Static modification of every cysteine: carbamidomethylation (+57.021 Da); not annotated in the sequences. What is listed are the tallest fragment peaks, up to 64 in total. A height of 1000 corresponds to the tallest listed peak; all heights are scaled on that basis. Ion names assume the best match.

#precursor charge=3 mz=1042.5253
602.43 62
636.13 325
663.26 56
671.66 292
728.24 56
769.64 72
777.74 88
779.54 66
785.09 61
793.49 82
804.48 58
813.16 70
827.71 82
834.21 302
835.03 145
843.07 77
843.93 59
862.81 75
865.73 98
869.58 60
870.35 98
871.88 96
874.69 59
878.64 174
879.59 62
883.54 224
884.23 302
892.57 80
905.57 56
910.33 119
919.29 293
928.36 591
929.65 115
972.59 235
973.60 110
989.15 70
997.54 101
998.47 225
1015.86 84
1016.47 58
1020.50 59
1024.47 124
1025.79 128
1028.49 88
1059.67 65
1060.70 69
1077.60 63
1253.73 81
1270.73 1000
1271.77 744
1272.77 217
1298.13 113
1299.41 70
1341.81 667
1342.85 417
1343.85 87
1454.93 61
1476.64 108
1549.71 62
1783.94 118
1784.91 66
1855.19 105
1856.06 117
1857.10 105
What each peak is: 602.43 [y(5)], 671.66 [b(13)++], 728.24 [b(14)++], 804.48 [y(7)], 827.71 [y(16)-H2O++], 834.21 [b(16)-H2O++], 843.07 [b(16)++], 883.54 [b(17)-H2O++], 892.57 [b(17)++], 919.29 [b(18)-H2O++], 928.36 [b(18)++], 972.59 [y(9)], 973.60 [y(9) M+1], 1059.67 [y(10)], 1077.60 [b(21)++], 1253.73 [y(12)-H2O or b(25)-H2O++], 1271.77 [y(12)], 1272.77 [y(12) M+1], 1298.13 [b(26)++], 1299.41 [y(25)++], 1341.81 [b(13)], 1454.93 [b(14)], 1476.64 [b(29)++], 1783.94 [b(17)], 1855.19 [b(18)], 1856.06 [b(18) M+1]
Sequence: LVQSTDGYAGHVIIETVAPN[+0.9840]SPAAMADLQR
Match confidence: 50%
Other candidates: LVQ[+0.9840]STDGYAGHVIIETVAPNSPAAMADLQR (prob. 30%)
Positional isomers that this scan does not fully resolve.
Measured neutral mass: 3124.554 Da

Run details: The material is from Mus musculus. Conditions of this sample: strain: Neuro2A; material: cells; extract: FLAG immunoprecipitate. Enzyme used for proteolysis: trypsin. MS instrument: LTQ Orbitrap. Low-resolution MS/MS; allow 0.5 m/z on fragment masses.